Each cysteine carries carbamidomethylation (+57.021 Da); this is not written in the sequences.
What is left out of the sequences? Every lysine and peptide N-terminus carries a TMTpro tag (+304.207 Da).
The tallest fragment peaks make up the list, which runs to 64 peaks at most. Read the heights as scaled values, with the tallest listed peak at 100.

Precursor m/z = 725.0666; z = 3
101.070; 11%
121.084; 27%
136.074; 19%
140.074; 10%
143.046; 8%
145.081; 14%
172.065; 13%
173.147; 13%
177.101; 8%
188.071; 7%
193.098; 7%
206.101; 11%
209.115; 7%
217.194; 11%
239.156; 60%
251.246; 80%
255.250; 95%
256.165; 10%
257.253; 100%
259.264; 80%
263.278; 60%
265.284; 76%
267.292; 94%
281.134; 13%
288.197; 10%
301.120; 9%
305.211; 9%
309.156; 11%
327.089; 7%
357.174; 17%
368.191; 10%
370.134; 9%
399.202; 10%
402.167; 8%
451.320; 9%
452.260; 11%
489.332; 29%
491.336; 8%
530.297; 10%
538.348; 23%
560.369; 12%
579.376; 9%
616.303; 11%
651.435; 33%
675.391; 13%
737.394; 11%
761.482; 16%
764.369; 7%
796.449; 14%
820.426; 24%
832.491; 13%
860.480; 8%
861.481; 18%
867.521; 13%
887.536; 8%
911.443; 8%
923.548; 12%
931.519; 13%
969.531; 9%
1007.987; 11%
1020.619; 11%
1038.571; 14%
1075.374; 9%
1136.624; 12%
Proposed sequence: AIADGQAGFGNDTLSK
Match probability: 90%
Mods: only the fixed ones | Formula: C82[13C]14H155N21[15N]4O31 | Theoretical neutral mass: 2172.1672 Da | Error: +5.0 ppm | Neutral mass: 2172.178 Da | Residues the ladder does not order: A1-I2, G5-Q6, G8-F9, G10-N11, D12-T13
Labelled peaks:
y1+ +K	451.320
y2+ +S	538.348
y3+ +L	651.435
y5+ +DT	867.521
y7+ +GN	1038.571
b2+ +AI	489.332
b3+ +A	560.369
b4+ +D	675.391
b6+ +GQ	860.480
b7+ +A	931.519
imm. Q	101.070
cleaved tag	305.211

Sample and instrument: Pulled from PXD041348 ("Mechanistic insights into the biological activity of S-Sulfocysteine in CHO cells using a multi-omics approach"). Organism: Cricetulus griseus. Sample details: run type: fraction series; strain: CHO-K1 GS; material: cells; extract: tryptic peptides, high pH reversed-phase fraction; fraction: fraction 2. Protease: trypsin. Spectrometer: timsTOF Pro.